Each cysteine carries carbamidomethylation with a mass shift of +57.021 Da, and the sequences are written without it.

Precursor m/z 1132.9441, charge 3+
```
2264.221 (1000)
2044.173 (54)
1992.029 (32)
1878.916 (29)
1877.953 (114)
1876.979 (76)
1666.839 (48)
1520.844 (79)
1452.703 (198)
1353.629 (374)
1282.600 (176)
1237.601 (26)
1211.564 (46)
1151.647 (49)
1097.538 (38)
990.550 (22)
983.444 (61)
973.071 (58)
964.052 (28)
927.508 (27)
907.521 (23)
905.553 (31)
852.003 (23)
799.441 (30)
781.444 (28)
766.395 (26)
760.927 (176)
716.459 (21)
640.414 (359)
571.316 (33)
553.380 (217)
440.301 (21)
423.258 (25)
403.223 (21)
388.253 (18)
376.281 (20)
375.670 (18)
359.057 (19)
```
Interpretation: RIVAISPPAKDGSIDPLTLVAADICGVDEIYK 90%
Modified residues: only the fixed ones; Chemical formula: C151H250N38O48S; Calculated mass: 3395.8010 Da; Explained intensity: 58%; Bond coverage: 14 of 31; Protein: Histidinol dehydrogenase (hisD, A0A060HU31); Protein positions: 157-188; Taxon: Nitrososphaera viennensis; Observed mass: 3395.810 Da
Annotated peaks: y3 +IYK at 423.258, y6 +VDE at 766.395, y8 +CG at 983.444, y10 +DI at 1211.564, y11 +A at 1282.600, y12 +A at 1353.629, y13 +V at 1452.703, y15 +TL at 1666.839, y17 +PL at 1876.979, y18 +D at 1992.029, b4 at 440.301, b5 +I at 553.380, b6 +S at 640.414, b9 +PPA at 905.553, b15 at 1520.844, b15 2+ at 760.927, b19 2+ at 973.071, b20 +V at 2044.173, b18-H2O 2+ at 907.521, b19-H2O 2+ at 964.052

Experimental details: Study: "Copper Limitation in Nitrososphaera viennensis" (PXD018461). Sample organism: Nitrososphaera viennensis EN76. Experimental condition: strain: EN76; material: cells; treatment: copper limitation (TETA chelator); time: 13 days; extract: TRIzol protein extract. Digestion was done with trypsin. Recorded on Q Exactive Plus. These are deconvoluted peaks, so an ion of higher charge, the precursor included, can appear at its 1+ m/z.